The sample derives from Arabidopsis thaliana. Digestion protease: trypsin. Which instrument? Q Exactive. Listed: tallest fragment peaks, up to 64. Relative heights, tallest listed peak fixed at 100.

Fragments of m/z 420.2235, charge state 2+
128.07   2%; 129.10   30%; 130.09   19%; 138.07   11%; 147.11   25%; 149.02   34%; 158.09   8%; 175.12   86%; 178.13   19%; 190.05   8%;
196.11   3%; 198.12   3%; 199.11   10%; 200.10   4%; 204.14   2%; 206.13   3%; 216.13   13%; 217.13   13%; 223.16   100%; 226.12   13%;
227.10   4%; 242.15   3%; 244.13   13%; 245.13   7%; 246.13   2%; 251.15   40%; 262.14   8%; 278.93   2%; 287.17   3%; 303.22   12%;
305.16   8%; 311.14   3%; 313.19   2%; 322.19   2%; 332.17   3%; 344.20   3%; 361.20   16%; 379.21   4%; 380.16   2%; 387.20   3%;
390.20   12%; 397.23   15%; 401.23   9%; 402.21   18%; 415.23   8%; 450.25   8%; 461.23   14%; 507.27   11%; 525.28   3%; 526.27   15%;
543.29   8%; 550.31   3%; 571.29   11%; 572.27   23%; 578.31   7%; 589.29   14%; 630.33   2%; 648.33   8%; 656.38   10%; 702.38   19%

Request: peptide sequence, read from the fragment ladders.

The precursor ion (m/z 420.2235, charge 2+) has a neutral mass of 838.432 Da.

y series read C-terminus first; origin at water plus a proton (19.018):
y1 147.11: +128.09 = K
y2 262.14: +115.03 = perhaps D
y(n) 390.20: +128.06 = possibly Q, or A + G
y(n) 461.23: +71.03 = A
y(n) 589.29: +128.06 = Q
y(n) 702.38: +113.09 = L/I
Interval from the last y ion to the full peptide (MH+): 137.06 = H

b series read N-terminus first; origin at a proton (1.007):
b2 251.15: +250.14 = possibly H + L/I
b3 379.21: +128.06 = Q
b4 450.25: +71.04 = A
b5 507.27: +57.02 = G
b6 578.31: +71.04 = A
Between the last b ion and the whole peptide (MH+ - H2O): 243.12 = possibly D + K, or G + W, or R + S

From these steps alone: HLQAGA<115.03>K. L is written for L/I.

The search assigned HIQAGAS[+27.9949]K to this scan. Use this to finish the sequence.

S[+27.9949] weighs 115.027, for the gap of 115.03.
Total: 838.430 Da calculated, 838.432 Da from the precursor.

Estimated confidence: 90%
Identified fragments: 129.10 (y1-H2O), 130.09 (y1-NH3), 147.11 (y1), 200.10 (internal QA), 223.16 (a2), 242.15 (internal IQ), 244.13 (y2-H2O), 245.13 (b5-H2O 2+), 251.15 (b2), 262.14 (y2), 313.19 (internal IQA), 361.20 (b3-H2O), 379.21 (b3), 390.20 (y4), 450.25 (b4), 461.23 (y5), 507.27 (b5), 550.31 (a6), 571.29 (y6-H2O), 572.27 (y6-NH3), 578.31 (b6), 589.29 (y6), 702.38 (y7)